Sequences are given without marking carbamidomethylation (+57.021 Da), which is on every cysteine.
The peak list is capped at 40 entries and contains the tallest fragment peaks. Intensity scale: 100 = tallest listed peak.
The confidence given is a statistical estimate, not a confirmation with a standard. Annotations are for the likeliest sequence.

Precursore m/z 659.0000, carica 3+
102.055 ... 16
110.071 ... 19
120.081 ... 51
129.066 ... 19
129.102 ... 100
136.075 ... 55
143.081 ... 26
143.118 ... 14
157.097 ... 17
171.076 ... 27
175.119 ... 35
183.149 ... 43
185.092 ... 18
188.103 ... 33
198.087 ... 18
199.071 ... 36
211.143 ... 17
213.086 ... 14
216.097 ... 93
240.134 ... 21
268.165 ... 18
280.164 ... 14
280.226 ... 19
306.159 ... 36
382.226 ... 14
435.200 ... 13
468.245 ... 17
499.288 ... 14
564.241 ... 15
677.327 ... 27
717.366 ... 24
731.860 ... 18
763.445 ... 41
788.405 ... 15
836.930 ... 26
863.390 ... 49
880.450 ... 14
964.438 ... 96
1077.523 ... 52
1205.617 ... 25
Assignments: y1 +R (175.12) | y2 +M (306.16) | y3 +E (435.20) | y4 +E (564.24) | y5 +L (677.33) | y7 +GE (863.39) | y8 +T (964.44) | y9 +I (1077.52) | y10 +K (1205.62) | y13^2 +GAE (731.86) | y14^2 +L (788.41) | y15^2 +P (836.93) | y16^2 +S (880.45) | b2 +NT (216.10) | b2-H2O (198.09) | b2-NH3 (199.07) | a2 (188.10) | internal GA (129.07) | internal SP-CO (157.10) | internal PL-CO (183.15) | internal SP (185.09) | internal PL (211.14) | internal PLG (268.17) | internal PLGAE (468.25) | immonium E (102.06)
First choice: NTSPLGAEKITGELEEMR (secure, 99%)
Formula: C82H139N23O31S | Theoretical neutral mass: 1973.9728 Da | Precursor mass error: +2.7 ppm | Matched intensity: 63% | Source protein: Nesprin-3 (SYNE3, Q6ZMZ3) | Species: Homo sapiens | Neutral mass: 1973.978 Da | Order not shown by the fragments: N1-T2, G6-E8, G12-E13

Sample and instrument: Species: Homo sapiens. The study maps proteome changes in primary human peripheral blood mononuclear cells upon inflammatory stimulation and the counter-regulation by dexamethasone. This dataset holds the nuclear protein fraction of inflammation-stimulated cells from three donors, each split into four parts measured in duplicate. The proteins had been digested by trypsin. Note that fragmentation was by HCD.